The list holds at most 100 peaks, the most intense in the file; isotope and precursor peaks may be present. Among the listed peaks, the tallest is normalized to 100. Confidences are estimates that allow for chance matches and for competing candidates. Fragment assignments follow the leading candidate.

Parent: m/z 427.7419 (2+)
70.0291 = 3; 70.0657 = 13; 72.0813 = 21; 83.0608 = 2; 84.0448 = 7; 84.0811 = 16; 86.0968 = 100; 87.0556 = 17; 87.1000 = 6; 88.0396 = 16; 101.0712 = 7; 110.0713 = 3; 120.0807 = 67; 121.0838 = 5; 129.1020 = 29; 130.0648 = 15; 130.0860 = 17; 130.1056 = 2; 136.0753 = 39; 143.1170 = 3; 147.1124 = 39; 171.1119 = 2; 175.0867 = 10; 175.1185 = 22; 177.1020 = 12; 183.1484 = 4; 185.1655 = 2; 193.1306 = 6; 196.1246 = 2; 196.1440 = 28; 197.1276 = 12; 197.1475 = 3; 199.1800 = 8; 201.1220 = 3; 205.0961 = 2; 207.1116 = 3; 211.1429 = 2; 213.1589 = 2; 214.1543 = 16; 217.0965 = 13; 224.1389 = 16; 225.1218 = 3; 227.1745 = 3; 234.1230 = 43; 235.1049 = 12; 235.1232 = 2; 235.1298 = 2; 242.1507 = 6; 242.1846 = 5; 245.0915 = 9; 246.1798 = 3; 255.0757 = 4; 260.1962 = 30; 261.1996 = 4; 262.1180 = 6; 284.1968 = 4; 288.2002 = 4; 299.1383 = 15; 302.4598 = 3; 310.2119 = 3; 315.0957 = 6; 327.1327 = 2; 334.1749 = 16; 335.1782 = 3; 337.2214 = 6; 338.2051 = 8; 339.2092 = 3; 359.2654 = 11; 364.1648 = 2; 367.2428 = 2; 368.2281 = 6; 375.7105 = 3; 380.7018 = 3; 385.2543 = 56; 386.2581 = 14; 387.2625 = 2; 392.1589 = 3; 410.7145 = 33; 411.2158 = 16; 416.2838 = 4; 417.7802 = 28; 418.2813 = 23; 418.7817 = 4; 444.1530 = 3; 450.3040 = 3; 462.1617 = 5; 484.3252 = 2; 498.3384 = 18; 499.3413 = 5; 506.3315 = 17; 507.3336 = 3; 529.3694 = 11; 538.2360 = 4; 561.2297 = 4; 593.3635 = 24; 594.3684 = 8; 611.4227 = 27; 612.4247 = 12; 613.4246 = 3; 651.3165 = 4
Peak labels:
72.0813,imm(V)
84.0811,imm(K-NH3)
86.0968,imm(L/I)
87.0556,a1
87.1000,imm(L/I)+i
120.0807,imm(F)
121.0838,imm(F)+i
129.1020,y1-H2O
130.0860,y1-NH3
130.1056,y1-H2O+i
147.1124,y1
234.1230,a2
242.1846,y2-H2O
245.0915,b2-NH3
260.1962,y2
261.1996,y2+i
262.1180,b2
334.1749,int SFV
335.1782,int SFV+i
359.2654,y3
506.3315,y4
507.3336,y4+i
593.3635,y5
594.3684,y5+i
Candidate: NFSFVLK
Confidence in the match: 95%
Chemical formula: C42H63N9O10; Mass error: -0.6 ppm; Explained intensity: 43%; Bonds covered: 5 of 6; Organism: Nasonia vitripennis; Residues whose order the peaks leave open: N1-F2

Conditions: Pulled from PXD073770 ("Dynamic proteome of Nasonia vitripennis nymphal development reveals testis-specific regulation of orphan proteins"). Sampled organism(s): Nasonia vitripennis. Proteomic profiling of heads, legs and testes of Nasonia vitripennis males across four successive pupal stages (white, red-eyed white, bicolor, black nymph), with a focus on testis differentiation. Each tissue and stage was sampled as three independent pools of 64 wasps. The protease used was trypsin. Mass spectrometer: Q Exactive HF.